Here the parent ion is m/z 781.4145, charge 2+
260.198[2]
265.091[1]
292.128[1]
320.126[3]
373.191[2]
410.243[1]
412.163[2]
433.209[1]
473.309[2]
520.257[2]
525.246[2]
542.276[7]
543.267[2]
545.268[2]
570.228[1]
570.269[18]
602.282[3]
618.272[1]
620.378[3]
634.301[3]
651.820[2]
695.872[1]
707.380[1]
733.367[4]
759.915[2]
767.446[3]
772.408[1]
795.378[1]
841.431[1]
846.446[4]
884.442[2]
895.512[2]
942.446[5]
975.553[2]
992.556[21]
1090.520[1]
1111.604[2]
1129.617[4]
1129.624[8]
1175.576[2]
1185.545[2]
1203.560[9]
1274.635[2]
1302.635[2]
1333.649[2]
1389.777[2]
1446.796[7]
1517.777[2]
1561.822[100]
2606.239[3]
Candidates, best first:
* DGFLHPQFFNVLK: very strong
Mods: none
Formula: C76H108N18O18
Calculated monoisotopic mass: 1560.8089 Da
Intensity explained: 83%
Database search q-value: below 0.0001
Observed mass: 1560.814 Da
What each peak is: 260.198 = y2+ | 292.128 = a3+ | 320.126 = b3+ | 433.209 = b4+ | 473.309 = y4+ | 520.257 = int. PQFF | 542.276 = a5+ | 545.268 = b9++ | 570.269 = b5+ | 602.282 = b10++ | 620.378 = y5+ | 634.301 = int. PQFFN | 651.820 = b11++ | 733.367 = int. PQFFNV | 767.446 = y6+ | 772.408 = precursor-H2O++ | 795.378 = b7+ | 895.512 = y7+ | 942.446 = b8+ | 992.556 = y8+ | 1129.617 = y9+ | 1185.545 = b10-H2O+ | 1203.560 = b10+ | 1274.635 = a11+ | 1302.635 = b11+ | 1389.777 = y11+ | 1446.796 = y12+ | 1561.822 = precursor+

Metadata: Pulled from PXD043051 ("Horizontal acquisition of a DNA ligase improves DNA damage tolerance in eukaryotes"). This sample is of Adineta vaga origin. The sample: material: whole animal soluble protein extract. Proteolysis: trypsin. Source instrument: timsTOF Pro.